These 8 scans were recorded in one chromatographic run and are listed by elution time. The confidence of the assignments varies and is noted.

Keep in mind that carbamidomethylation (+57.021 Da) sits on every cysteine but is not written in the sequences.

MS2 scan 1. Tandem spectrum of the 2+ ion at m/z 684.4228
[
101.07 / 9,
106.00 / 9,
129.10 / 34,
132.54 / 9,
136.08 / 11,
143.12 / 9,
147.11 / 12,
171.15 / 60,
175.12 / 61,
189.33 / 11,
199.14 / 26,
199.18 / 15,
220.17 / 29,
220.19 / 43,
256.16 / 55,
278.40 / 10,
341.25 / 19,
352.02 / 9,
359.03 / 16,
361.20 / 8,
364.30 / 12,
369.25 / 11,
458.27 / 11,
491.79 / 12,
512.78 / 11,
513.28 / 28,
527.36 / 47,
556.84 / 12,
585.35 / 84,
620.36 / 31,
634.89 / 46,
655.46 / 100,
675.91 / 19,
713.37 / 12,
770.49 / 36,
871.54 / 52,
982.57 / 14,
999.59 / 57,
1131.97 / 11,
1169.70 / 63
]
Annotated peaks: 175.12 y1 | 527.36 y4 | 655.46 y5 | 770.49 y6 | 871.54 y7 | 999.59 y8 | 556.84 y9^2 | 1169.70 y10 | 585.35 y10^2 | 634.89 y11^2 | 199.14 b2 | 256.16 b3 | 369.25 b4 | 982.57 y8-NH3 | 491.79 y8-NH3^2 | 171.15 a2 | 341.25 a4 | 675.91 precursor-NH3^2 | 101.07 imm. Q
Best match: VVGLQTDKPLK[Methyl]R
Posterior probability: 85%
Not ruled out: anything else, 15%

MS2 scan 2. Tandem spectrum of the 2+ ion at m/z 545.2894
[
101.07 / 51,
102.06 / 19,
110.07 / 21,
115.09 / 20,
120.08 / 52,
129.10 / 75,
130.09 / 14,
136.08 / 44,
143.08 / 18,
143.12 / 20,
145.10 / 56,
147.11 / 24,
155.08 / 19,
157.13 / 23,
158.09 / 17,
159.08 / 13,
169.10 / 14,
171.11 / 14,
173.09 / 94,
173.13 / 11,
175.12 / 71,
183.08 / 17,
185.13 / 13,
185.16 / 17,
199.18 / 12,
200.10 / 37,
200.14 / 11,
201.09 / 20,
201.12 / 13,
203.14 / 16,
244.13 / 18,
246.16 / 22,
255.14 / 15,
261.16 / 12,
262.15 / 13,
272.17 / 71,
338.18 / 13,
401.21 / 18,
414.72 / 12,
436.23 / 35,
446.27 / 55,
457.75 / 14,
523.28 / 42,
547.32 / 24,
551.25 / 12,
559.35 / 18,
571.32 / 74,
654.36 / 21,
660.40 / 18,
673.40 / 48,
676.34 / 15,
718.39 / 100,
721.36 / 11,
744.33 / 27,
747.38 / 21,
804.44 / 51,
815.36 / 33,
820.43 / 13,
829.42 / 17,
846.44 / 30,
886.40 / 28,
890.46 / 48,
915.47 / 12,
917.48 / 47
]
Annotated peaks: 175.12 y1 | 272.17 y2 | 571.32 y5 | 718.39 y6 | 846.44 y7 | 917.48 y8 | 173.09 b2 | 244.13 b3 | 158.09 y1-NH3 | 255.14 y2-NH3 | 829.42 y7-NH3 | 414.72 y7-H2O^2 | 155.08 b2-H2O | 145.10 a2 | 101.07 imm. Q | 120.08 imm. F
Best match: TAAQFGVE[Methyl]PR
Posterior probability: 55%
Not ruled out: anything else, 45%

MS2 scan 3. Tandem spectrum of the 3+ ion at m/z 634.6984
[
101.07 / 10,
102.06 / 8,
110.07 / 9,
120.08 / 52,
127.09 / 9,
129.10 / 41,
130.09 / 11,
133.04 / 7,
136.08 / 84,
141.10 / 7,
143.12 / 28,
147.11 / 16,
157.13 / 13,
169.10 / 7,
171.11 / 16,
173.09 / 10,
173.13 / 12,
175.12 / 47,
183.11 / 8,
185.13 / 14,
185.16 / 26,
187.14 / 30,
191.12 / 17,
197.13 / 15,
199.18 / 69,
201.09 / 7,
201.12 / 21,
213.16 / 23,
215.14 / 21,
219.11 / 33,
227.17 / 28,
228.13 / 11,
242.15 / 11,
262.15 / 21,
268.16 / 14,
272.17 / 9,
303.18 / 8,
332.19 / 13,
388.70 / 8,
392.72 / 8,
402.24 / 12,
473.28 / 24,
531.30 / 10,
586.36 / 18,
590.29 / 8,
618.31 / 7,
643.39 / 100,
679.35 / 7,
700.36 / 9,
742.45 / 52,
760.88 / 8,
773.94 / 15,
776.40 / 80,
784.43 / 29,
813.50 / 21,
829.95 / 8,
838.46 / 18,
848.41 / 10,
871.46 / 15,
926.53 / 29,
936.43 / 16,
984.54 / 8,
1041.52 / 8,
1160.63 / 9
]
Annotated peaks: 175.12 y1 | 303.18 y2 | 402.24 y3 | 473.28 y4 | 586.36 y5 | 643.39 y6 | 742.45 y7 | 773.94 y15^2 | 838.46 y16^2 | 227.17 b2 | 926.53 b9 | 1160.63 b11 | 829.95 y16-NH3^2 | 199.18 a2 | 143.12 internal-AV-CO | 157.13 internal-LA-CO | 171.11 internal-AV | 173.13 internal-VT-CO | 183.11 internal-VT-H2O | 185.13 internal-LA | 201.12 internal-VT | 228.13 internal-VQ | 242.15 internal-GLA | 101.07 imm. Q | 102.06 imm. E | 136.08 imm. Y
Best match: IIEGK[Methyl]GVTNYAVGLAVQR
Posterior probability: 80%
Not ruled out: anything else, 20%

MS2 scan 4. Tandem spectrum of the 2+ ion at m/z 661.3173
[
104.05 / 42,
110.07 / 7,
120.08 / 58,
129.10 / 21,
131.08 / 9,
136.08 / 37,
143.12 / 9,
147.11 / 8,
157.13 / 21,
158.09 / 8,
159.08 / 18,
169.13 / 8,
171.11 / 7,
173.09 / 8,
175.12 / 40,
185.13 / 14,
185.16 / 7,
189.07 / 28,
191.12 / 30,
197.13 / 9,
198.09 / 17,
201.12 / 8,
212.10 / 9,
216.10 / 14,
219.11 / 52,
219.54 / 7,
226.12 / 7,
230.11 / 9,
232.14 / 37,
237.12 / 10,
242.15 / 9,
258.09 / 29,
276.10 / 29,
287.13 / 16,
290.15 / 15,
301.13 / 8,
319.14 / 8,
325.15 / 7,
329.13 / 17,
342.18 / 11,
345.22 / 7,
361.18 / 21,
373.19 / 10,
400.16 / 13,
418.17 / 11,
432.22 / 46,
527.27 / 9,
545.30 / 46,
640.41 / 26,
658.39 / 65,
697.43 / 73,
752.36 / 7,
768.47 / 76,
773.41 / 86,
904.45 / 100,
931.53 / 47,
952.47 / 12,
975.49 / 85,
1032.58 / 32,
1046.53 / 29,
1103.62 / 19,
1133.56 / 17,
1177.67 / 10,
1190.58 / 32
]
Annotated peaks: 175.12 y1 | 232.14 y2 | 432.22 y4 | 545.30 y5 | 658.39 y6 | 773.41 y7 | 904.45 y8 | 975.49 y9 | 1046.53 y10 | 276.10 b3 | 418.17 b5 | 158.09 y1-NH3 | 212.10 b3-CH4SO | 258.09 b3-H2O | 329.13 b4-H2O | 400.16 b5-H2O | 143.12 internal-IG-CO | 171.11 internal-IG | 104.05 imm. M
Best match: M[Oxidation]GAAAMDLIGE[Methyl]GR
Posterior probability: 80%
Not ruled out: anything else, 20%

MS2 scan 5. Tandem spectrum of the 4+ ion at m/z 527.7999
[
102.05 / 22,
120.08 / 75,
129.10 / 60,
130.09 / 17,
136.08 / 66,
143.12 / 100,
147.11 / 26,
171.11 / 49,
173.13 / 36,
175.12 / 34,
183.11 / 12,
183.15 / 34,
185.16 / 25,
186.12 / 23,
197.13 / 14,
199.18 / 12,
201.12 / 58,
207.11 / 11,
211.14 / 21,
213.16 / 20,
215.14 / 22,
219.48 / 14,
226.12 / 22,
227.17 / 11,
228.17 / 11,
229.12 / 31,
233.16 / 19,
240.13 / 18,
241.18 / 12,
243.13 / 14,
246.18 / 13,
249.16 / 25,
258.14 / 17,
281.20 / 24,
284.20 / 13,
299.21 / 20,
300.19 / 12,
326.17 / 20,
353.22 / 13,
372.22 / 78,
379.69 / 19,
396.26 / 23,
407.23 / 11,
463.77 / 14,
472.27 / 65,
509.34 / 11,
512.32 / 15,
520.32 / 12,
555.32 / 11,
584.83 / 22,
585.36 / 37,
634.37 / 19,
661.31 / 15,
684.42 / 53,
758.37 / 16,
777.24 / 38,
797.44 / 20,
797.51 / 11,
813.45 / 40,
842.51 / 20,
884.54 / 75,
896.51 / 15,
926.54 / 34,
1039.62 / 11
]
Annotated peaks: 147.11 y1 | 372.22 y3 | 813.45 y7 | 407.23 y7^2 | 926.54 y8 | 463.77 y8^2 | 1039.62 y9 | 520.32 y9^2 | 584.83 y10^2 | 634.37 y11^2 | 186.12 b2 | 299.21 b3 | 396.26 b4 | 509.34 b5 | 129.10 y1-H2O | 130.09 y1-NH3 | 258.14 y2-NH3 | 281.20 b3-H2O | 284.20 internal-ILG | 326.17 internal-PIN[Deamidated] | 102.05 imm. E
Best match: GKLPIN[Deamidated]SEVEILGIRDPQK at M+1
Posterior probability: 90%

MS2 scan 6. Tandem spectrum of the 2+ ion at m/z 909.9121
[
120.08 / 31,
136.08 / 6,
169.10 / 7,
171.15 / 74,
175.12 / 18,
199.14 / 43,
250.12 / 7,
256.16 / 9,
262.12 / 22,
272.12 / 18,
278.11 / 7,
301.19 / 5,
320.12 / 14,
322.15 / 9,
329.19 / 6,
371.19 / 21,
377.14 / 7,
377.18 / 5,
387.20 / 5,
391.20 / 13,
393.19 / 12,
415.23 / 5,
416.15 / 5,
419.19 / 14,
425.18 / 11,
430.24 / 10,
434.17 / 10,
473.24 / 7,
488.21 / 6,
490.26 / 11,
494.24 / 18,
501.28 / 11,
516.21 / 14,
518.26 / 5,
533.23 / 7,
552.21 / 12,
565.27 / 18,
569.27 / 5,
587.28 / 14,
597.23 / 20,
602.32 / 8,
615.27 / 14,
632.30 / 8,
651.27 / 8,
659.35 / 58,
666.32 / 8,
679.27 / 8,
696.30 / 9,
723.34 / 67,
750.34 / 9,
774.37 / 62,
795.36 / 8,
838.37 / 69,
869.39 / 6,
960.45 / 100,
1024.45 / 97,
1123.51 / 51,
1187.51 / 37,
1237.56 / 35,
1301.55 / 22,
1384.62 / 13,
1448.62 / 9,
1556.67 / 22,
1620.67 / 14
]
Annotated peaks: nothing assigned
Best match: not identified

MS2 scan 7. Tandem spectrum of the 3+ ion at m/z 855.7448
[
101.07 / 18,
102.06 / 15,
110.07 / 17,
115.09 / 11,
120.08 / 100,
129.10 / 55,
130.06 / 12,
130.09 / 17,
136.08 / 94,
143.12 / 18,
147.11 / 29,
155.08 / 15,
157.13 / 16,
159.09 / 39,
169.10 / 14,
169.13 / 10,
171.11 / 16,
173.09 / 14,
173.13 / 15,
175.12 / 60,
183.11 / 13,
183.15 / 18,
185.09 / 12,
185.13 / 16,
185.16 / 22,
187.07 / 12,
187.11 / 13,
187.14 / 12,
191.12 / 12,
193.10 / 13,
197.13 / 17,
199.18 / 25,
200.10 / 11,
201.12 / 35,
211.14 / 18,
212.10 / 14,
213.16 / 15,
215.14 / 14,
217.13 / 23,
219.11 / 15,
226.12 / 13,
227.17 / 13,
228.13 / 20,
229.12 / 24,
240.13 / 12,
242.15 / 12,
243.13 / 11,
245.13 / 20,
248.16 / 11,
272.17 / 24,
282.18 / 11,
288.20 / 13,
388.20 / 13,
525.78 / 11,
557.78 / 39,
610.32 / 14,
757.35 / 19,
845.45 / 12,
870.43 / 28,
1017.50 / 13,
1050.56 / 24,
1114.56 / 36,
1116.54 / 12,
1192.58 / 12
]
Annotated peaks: 147.11 y1 | 248.16 y2 | 610.32 y5 | 757.35 y6 | 870.43 y7 | 1017.50 y8 | 1114.56 y9 | 557.78 y9^2 | 173.09 b2 | 129.10 y1-H2O | 130.09 y1-NH3 | 1050.56 y9-CH4SO | 525.78 y9-CH4SO^2 | 155.08 b2-H2O | 212.10 b3-H2O | 101.07 imm. Q | 102.06 imm. E | 120.08 imm. F | 136.08 imm. Y | 159.09 imm. W
Best match: ATGWTVESVQGYGNPFLM[Oxidation]FNTTK at M+1
Posterior probability: 90%

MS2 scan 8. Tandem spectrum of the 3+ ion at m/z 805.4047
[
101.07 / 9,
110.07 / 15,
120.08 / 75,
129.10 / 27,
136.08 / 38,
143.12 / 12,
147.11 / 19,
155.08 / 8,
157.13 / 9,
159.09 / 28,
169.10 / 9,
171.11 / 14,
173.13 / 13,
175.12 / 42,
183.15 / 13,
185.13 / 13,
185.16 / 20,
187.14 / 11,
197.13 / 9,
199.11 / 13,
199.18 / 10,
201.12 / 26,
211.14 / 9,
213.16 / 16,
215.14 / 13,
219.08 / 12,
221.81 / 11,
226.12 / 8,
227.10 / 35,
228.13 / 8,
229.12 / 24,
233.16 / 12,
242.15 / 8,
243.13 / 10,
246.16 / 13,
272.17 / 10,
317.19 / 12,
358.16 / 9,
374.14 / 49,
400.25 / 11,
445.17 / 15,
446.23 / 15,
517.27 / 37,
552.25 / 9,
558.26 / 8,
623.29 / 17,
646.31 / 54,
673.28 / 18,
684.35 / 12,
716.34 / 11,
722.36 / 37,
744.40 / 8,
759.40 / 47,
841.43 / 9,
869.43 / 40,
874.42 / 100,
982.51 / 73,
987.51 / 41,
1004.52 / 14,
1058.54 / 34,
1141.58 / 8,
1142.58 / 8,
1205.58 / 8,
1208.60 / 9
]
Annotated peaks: 175.12 y1 | 246.16 y2 | 317.19 y3 | 446.23 y4 | 517.27 y5 | 646.31 y6 | 759.40 y7 | 874.42 y8 | 987.51 y9 | 1058.54 y10 | 1205.58 y11 | 716.34 y13^2 | 552.25 b4 | 623.29 b5 | 722.36 b6 | 869.43 b7 | 982.51 b8 | 1208.60 b10 | 1141.58 y11-CH4SO | 684.35 y13-CH4SO^2 | 841.43 a7 | 143.12 internal-AV-CO | 157.13 internal-AL-CO | 171.11 internal-AV | 183.15 internal-LP-CO | 185.13 internal-AL | 199.11 internal-PE-CO | 201.12 internal-DI-CO | 211.14 internal-LP | 215.14 internal-IE-CO | 219.08 internal-M[Oxidation]A | 227.10 internal-PE | 229.12 internal-DI | 243.13 internal-IE | 358.16 internal-DIE | 374.14 internal-PEM[Oxidation] | 445.17 internal-PEM[Oxidation]A | 558.26 internal-PEM[Oxidation]AL | 673.28 internal-PEM[Oxidation]ALD | 110.07 imm. H | 120.08 imm. F | 159.09 imm. W | 1142.58 y11-CH4SO 13C
Best match: WDIHAVFLPEM[Oxidation]ALDIEAEAAR at M+1
Posterior probability: 99%

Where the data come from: Sample details: organism: Homo sapiens; material: ancient dental calculus; protein fraction: insoluble (GuHCl). Cleavage enzyme: trypsin.